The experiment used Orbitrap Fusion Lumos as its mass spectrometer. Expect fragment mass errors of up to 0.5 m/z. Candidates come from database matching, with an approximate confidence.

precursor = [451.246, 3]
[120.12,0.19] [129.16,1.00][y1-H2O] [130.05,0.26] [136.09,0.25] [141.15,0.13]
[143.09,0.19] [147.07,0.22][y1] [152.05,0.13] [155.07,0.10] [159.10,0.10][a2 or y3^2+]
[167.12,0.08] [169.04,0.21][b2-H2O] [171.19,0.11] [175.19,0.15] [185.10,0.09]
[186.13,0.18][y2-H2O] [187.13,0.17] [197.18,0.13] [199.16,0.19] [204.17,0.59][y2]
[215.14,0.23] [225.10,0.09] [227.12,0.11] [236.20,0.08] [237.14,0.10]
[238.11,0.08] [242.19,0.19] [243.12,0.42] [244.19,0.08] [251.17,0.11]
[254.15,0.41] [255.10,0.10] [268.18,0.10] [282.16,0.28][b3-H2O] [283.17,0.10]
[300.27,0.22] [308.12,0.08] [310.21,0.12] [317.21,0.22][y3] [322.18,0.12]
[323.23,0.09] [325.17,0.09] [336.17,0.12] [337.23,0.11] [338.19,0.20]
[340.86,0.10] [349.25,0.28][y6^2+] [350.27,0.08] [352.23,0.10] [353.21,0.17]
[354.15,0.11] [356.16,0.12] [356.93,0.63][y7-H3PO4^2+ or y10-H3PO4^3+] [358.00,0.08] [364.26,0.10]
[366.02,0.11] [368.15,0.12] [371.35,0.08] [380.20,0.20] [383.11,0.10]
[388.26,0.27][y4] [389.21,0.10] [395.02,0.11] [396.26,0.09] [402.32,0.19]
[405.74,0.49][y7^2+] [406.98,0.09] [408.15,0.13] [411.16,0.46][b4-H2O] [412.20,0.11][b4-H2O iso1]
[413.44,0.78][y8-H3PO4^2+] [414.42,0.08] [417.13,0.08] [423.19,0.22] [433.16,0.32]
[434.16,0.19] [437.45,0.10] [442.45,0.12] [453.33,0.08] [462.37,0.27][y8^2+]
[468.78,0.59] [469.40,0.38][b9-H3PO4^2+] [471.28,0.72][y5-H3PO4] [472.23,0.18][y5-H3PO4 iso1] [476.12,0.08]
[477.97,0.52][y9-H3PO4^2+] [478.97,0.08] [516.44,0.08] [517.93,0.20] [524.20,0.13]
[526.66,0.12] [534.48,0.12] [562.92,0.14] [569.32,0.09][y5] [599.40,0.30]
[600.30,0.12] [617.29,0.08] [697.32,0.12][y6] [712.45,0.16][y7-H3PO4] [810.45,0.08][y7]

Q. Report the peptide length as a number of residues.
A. 12 residues.

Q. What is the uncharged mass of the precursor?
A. Neutral mass = 3 × (m/z − 1.00728) = 1350.716 Da.

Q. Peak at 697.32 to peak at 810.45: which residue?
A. The residue matching the gap of 113.13 is leucine or isoleucine (L/I), residue mass 113.08.

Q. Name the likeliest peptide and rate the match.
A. EGLELLKT(ph)AIGK (99%)